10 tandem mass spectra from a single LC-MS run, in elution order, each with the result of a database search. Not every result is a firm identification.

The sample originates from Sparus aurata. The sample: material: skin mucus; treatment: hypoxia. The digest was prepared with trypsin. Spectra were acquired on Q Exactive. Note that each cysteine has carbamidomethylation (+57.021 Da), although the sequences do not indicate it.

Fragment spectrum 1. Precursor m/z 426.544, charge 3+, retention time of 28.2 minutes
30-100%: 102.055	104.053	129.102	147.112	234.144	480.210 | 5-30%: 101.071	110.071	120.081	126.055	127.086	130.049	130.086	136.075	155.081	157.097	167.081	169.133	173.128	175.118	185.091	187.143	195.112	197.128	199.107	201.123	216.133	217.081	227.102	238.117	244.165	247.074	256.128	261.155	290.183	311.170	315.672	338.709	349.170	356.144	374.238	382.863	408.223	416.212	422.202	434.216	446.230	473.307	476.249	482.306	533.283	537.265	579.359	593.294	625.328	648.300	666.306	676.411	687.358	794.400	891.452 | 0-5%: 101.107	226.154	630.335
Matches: {"EAKPEELMDSK isolated at M+1": "90%"}
Theoretical neutral mass: 1275.6017 Da | Backbone bonds with an ion: 5 of 10 | Stretches of unproven order: E1-E6
Assigned peaks:
| m/z | ion |
|---|---|
| 101.107 | K immonium |
| 102.055 | a1 |
| 104.053 | M immonium |
| 129.102 | y1-H2O |
| 130.086 | y1-NH3 |
| 147.112 | y1 |
| 216.133 | y2-H2O |
| 234.144 | y2 |
| 311.170 | b3-H2O |
| 349.170 | y3 |
| 356.144 | int PEE |
| 408.223 | b4-H2O |
| 480.210 | y4 |
| 537.265 | b5-H2O |
| 593.294 | y5 |
| 666.306 | b6-H2O |

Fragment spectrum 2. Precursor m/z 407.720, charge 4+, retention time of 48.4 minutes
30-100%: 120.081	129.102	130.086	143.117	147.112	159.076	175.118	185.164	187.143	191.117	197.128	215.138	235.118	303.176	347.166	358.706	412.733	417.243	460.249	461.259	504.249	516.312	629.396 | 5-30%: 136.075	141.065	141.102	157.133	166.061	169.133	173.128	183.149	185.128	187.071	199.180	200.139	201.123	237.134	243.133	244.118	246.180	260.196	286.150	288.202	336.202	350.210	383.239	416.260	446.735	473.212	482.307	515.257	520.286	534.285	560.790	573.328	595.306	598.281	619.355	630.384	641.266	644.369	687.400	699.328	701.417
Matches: {"NPHSLASPHNAELLK": "90%"}
Theoretical neutral mass: 1626.8478 Da | Backbone bonds with an ion: 6 of 14 | Stretches of unproven order: N1-S7, N10-E12
Assigned peaks:
| m/z | ion |
|---|---|
| 129.102 | y1-H2O |
| 130.086 | y1-NH3 |
| 147.112 | y1 |
| 187.143 | y3(2+) |
| 260.196 | y2 |
| 412.733 | y7(2+) |
| 461.259 | y8(2+) |
| 687.400 | y6 |

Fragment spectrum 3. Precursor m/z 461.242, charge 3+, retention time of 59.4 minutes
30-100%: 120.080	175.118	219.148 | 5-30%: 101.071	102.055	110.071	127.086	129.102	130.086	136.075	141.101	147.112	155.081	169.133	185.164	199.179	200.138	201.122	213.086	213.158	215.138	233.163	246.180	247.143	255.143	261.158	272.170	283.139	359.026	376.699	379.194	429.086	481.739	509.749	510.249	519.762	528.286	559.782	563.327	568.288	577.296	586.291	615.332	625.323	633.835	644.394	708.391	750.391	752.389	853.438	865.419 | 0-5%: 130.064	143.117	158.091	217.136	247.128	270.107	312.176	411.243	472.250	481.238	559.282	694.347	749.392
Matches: {"VFPGQTHGFVHR": "99%"}
Theoretical neutral mass: 1380.7051 Da | Backbone bonds with an ion: 8 of 11 | Stretches of unproven order: V1-F2, G4-Q5, G8-F9
Assigned peaks:
| m/z | ion |
|---|---|
| 101.071 | Q immonium |
| 110.071 | H immonium |
| 120.080 | F immonium |
| 127.086 | int PG-CO |
| 155.081 | int PG |
| 158.091 | y1-NH3 |
| 175.118 | y1 |
| 219.148 | a2 |
| 247.143 | b2 |
| 283.139 | int PGQ |
| 312.176 | y2 |
| 376.699 | y6(2+) |
| 379.194 | y10(3+) |
| 411.243 | y3 |
| 519.762 | y9(2+) |
| 559.282 | y10-H2O(2+) |
| 568.288 | y10(2+) |
| 615.332 | y5 |
| 752.389 | y6 |
| 853.438 | y7 |

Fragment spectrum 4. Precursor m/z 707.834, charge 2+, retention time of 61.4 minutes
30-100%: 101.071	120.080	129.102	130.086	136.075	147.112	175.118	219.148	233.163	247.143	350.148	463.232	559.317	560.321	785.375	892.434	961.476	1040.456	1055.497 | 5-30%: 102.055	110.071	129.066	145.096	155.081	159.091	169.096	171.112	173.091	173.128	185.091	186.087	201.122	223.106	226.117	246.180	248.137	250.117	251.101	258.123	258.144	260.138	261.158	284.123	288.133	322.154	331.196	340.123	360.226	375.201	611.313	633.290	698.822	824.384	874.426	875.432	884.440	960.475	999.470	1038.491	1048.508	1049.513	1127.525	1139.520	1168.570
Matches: {"TWQDVTTSSAYR": "80%"}
Assigned peaks:
| m/z | ion |
|---|---|
| 101.071 | Q immonium |
| 136.075 | Y immonium |
| 159.091 | W immonium |
| 175.118 | y1 |
| 260.138 | a2 |
| 288.133 | b2 |
| 698.822 | parent-H2O(2+) |
| 785.375 | y7 |
| 884.440 | y8 |
| 999.470 | y9 |
| 1127.525 | y10 |

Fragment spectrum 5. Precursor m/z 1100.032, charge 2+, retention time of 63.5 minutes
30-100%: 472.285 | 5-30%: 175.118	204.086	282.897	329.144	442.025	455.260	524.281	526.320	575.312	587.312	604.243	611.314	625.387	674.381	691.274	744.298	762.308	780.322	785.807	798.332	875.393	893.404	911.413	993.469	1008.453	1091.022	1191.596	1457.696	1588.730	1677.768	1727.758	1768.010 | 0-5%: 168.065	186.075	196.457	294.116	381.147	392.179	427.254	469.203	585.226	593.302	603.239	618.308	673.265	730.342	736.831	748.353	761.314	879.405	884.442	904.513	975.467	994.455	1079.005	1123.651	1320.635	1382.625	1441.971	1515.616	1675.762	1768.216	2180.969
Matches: {"LVSSHSMHETSSVMVDPVTR": "90%"}
Theoretical neutral mass: 2198.0460 Da | Backbone bonds with an ion: 9 of 19 | Stretches of unproven order: L1-H5, T10-V13, M14-V15, P17-T19
Assigned peaks:
| m/z | ion |
|---|---|
| 175.118 | y1 |
| 455.260 | y4-NH3 |
| 472.285 | y4 |
| 524.281 | b5 |
| 587.312 | y5 |
| 593.302 | b6-H2O |
| 611.314 | b6 |
| 879.405 | b8 |
| 1008.453 | b9 |
| 1091.022 | parent-H2O(2+) |
| 1191.596 | y11 |
| 1320.635 | y12 |
| 1382.625 | b13 |
| 1457.696 | y13 |
| 1588.730 | y14 |
| 1675.762 | y15 |
| 1727.758 | b16 |

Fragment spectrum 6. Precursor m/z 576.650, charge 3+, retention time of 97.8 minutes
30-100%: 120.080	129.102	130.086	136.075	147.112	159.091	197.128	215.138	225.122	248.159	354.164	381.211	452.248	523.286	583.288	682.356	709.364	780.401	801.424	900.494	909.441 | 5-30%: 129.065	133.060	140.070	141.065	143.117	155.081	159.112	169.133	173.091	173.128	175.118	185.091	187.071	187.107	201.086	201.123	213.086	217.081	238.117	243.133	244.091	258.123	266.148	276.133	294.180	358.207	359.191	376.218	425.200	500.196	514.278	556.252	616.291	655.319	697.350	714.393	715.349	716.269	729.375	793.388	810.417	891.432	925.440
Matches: {"VPSVSSSALVSSLHMVK": "90%"}
Theoretical neutral mass: 1726.9288 Da | Backbone bonds with an ion: 6 of 16 | Stretches of unproven order: V1-P2, S3-L9, S12-L13, H14-V16
Assigned peaks:
| m/z | ion |
|---|---|
| 129.102 | y1-H2O |
| 130.086 | y1-NH3 |
| 147.112 | y1 |
| 169.133 | a2 |
| 197.128 | b2 |
| 266.148 | b3-H2O |
| 359.191 | int SSAL |
| 452.248 | b5-H2O |
| 514.278 | y4 |
| 697.350 | b8-H2O |
| 714.393 | y6 |
| 801.424 | y7 |
| 900.494 | y8 |
Likely interfering peptide: ETADTDTADQVMASFK (3+), giving y2 294.180, y3 381.211, y5 583.288, y6 682.356, y7 810.417, y8 925.440

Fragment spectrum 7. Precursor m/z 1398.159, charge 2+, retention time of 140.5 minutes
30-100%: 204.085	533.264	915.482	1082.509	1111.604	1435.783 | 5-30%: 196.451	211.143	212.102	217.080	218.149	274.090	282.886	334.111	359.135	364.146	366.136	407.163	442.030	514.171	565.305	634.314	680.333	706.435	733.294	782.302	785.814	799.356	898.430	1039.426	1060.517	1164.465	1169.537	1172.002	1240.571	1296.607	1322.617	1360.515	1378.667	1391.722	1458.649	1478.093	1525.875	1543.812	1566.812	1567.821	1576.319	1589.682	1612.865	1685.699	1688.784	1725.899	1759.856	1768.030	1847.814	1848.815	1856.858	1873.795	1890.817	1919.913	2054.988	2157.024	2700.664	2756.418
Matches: {"SEFFETGGSESAMPNIPVPAITPSSSR": "90%"}
Theoretical neutral mass: 2794.3120 Da | Backbone bonds with an ion: 9 of 26 | Stretches of unproven order: S1-E2, F4-T6, G7-A12, P14-I16, P17-V18, P19-I21, P23-R27
Assigned peaks:
| m/z | ion |
|---|---|
| 217.080 | b2 |
| 364.146 | b3 |
| 533.264 | y5 |
| 634.314 | y6 |
| 915.482 | y9 |
| 1111.604 | y11 |
| 1360.515 | b13 |
| 1435.783 | y14 |
| 1566.812 | y15 |
| 1567.821 | y15 iso1 |
| 2054.988 | y21 |

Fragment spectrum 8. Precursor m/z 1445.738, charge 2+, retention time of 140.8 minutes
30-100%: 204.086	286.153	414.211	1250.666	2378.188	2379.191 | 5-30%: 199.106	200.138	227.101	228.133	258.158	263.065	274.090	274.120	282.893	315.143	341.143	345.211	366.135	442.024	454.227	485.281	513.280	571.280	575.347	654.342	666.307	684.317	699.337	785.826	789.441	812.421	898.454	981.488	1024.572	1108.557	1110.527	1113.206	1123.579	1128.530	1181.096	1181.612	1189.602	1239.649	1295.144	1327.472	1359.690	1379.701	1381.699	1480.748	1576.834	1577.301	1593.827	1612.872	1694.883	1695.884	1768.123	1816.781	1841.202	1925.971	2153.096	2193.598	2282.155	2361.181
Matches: {"VWQVPEGGLTETLTEPEVILQGHTEK": "90%"}
Theoretical neutral mass: 2889.4760 Da | Backbone bonds with an ion: 12 of 25 | Stretches of unproven order: V1-W2, P5-E11, P16-E17, V18-I19, G22-K26
Assigned peaks:
| m/z | ion |
|---|---|
| 199.106 | int PE-CO |
| 200.138 | int QV-CO |
| 227.101 | int PE |
| 228.133 | int QV |
| 258.158 | a2 |
| 286.153 | b2 |
| 315.143 | int WQ |
| 341.143 | int PEGG |
| 414.211 | b3 |
| 454.227 | int QVPE |
| 485.281 | a4 |
| 513.280 | b4 |
| 571.280 | y5 |
| 699.337 | y6 |
| 812.421 | y7 |
| 1024.572 | y9 |
| 1181.096 | y22-NH3(2+) |
| 1189.602 | y22(2+) |
| 1250.666 | y11 |
| 1379.701 | y12 |
| 1480.748 | y13 |
| 1593.827 | y14 |
| 1694.883 | y15 |
| 1695.884 | y15 iso1 |
| 2361.181 | y22-NH3 |
| 2378.188 | y22 |
| 2379.191 | y22 iso1 |

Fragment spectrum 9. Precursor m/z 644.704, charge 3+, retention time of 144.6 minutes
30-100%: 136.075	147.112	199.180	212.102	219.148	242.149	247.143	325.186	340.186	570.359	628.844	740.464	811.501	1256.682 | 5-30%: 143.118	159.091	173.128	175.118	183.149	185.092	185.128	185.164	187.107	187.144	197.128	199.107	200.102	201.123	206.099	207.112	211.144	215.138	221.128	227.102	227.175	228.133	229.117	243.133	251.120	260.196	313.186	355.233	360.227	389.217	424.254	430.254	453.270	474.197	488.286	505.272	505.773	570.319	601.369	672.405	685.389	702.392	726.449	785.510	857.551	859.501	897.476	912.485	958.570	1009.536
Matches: {"VFIQLAQSSFAGLPNLVK": "99%"}
Theoretical neutral mass: 1931.0880 Da | Backbone bonds with an ion: 10 of 17 | Stretches of unproven order: V1-F2, Q7-S9, G12-L13, P14-V17
Assigned peaks:
| m/z | ion |
|---|---|
| 147.112 | y1 |
| 219.148 | a2 |
| 242.149 | int AGL |
| 247.143 | b2 |
| 313.186 | int QLA |
| 325.186 | int LPN |
| 355.233 | int IQL |
| 360.227 | b3 |
| 389.217 | int FIQ |
| 424.254 | int PNLV |
| 488.286 | b4 |
| 570.359 | y5 |
| 601.369 | b5 |
| 672.405 | b6 |
| 740.464 | y7 |
| 811.501 | y8 |
| 958.570 | y9 |

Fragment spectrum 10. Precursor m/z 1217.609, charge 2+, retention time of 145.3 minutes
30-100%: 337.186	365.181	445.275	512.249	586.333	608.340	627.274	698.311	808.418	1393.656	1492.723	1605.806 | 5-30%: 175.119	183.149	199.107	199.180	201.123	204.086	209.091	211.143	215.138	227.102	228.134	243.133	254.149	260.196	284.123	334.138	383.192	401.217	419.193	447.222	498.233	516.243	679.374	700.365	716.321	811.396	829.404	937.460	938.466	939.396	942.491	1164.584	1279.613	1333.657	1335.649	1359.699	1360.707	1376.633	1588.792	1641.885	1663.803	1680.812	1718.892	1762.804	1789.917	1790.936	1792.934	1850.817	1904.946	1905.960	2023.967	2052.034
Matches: {"EPGVFDAIIVNDNLEEAYGQLK": "99%"}
Theoretical neutral mass: 2433.2064 Da | Backbone bonds with an ion: 17 of 21 | Stretches of unproven order: E1-P2, N13-L14, G19-Q20, L21-K22
Assigned peaks:
| m/z | ion |
|---|---|
| 199.107 | a2 |
| 209.091 | b2-H2O |
| 215.138 | int LE-CO |
| 227.102 | b2 |
| 228.134 | int NL |
| 243.133 | int LE |
| 254.149 | int PGV |
| 260.196 | y2 |
| 284.123 | b3 |
| 334.138 | int FDA |
| 365.181 | b4-H2O |
| 383.192 | b4 |
| 401.217 | int PGVF |
| 419.193 | int GVFD |
| 445.275 | y4 |
| 447.222 | int FDAI |
| 512.249 | b5-H2O |
| 516.243 | int PGVFD |
| 608.340 | y5 |
| 627.274 | b6-H2O |
| 679.374 | y6 |
| 698.311 | b7-H2O |
| 716.321 | b7 |
| 808.418 | y7 |
| 811.396 | b8-H2O |
| 829.404 | b8 |
| 937.460 | y8 |
| 938.466 | y8 iso1 |
| 942.491 | b9 |
| 1164.584 | y10 |
| 1279.613 | y11 |
| 1376.633 | y12-NH3 |
| 1393.656 | y12 |
| 1492.723 | y13 |
| 1588.792 | y14-NH3 |
| 1605.806 | y14 |
| 1718.892 | y15 |
| 1789.917 | y16 |
| 1904.946 | y17 |
| 1905.960 | y17 iso1 |
| 2052.034 | y18 |